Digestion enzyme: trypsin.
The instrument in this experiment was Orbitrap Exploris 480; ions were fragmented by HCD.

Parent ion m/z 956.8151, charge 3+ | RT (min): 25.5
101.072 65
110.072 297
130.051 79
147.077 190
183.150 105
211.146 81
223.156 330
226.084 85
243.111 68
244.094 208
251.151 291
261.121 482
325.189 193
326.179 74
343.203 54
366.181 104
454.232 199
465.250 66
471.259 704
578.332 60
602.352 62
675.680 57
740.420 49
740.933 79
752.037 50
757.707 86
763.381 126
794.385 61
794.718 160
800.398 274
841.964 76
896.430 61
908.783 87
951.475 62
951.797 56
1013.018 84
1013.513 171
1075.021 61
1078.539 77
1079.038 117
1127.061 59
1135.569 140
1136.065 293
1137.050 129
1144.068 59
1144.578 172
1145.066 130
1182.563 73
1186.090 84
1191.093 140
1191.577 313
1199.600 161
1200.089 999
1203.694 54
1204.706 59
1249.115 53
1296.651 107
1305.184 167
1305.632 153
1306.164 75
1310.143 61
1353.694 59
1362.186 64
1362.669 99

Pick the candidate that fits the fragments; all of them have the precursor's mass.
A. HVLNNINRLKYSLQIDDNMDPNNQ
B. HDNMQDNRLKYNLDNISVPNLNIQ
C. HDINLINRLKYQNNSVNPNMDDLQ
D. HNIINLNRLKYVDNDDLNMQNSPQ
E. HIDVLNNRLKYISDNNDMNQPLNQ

(E)
Count the b and y ions that match: 2 for A, 2 for B, 2 for C, 1 for D and 14 for E.

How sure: 99%
Annotation:
471.259	y4
261.121	y2
223.156	a2
110.072	imm H
1136.065	b19++ isotope
251.151	b2
244.094	y2-NH3
454.232	y4-NH3
325.189	int(PLN)
147.077	y1
1013.513	b17++ isotope
1199.600	b20++
1135.569	b19++
1191.093	b20-NH3++
1137.050	y19-H2O++
1079.038	b18++ isotope
183.150	int(PL-CO)
366.181	b3
1013.018	b17++
211.146	int(PL)
130.051	y1-NH3
1078.539	b18++
243.111	y2-H2O
465.250	b4
101.072	imm Q
602.352	b10++
578.332	b5
1127.061	b19-NH3++
1204.706	b10 isotope
1203.694	b10
740.420	b12++